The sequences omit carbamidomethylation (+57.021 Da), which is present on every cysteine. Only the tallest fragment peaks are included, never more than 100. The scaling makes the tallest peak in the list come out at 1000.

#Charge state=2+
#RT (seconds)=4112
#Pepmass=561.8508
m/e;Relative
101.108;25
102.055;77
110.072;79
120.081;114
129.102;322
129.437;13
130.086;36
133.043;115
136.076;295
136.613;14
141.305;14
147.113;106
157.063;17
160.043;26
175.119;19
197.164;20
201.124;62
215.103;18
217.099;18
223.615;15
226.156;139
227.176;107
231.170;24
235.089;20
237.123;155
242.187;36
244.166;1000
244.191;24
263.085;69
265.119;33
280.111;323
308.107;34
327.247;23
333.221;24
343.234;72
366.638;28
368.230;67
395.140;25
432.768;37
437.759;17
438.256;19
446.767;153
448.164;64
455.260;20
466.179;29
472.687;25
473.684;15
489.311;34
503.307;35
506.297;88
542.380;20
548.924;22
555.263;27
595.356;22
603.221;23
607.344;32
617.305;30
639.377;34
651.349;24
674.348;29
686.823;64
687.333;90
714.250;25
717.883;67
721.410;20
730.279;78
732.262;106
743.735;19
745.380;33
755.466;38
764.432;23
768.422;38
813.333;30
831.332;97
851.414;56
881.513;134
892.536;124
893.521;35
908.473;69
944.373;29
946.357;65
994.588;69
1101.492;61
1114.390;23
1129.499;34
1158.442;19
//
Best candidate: KLLEALSHLV
Certainty: secure, 99%
Elemental formula: C52H91N13O14 | Calculated monoisotopic mass: 1121.6808 Da | Precursor error: +5.5 ppm | Matched intensity: 17% | Bonds covered: 8 of 9 | Taxon: Homo sapiens | Neutral mass: 1121.687 Da | Order not shown by the fragments: A5-L6
Marked peaks: a1+ at 101.108 | immonium E at 102.055 | immonium H at 110.072 | y2+ at 231.170 | b2+ at 242.187 | y3+ at 368.230 | b8-H2O++ at 437.759 | b8-NH3++ at 438.256 | b8++ at 446.767 | y4+ at 455.260 | b9++ at 503.307 | y6+ at 639.377 | b7+ at 755.466 | y7+ at 768.422 | y8+ at 881.513 | b8+ at 892.536 | y9+ at 994.588

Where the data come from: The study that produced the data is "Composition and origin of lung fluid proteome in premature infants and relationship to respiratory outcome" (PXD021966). Derived from Homo sapiens. Global proteomics of tracheal aspirate and plasma from intubated extremely premature infants with lung injury, to find the composition and origin of lung fluid proteins and candidate biomarkers of later respiratory outcome. This deposit contains tracheal aspirate and plasma runs from different infants. Sample conditions: material: tracheal aspirate; clinical group: intubated premature infant with lung injury. The digestion used trypsin. MS2 spectra: HCD, acquired on Q Exactive.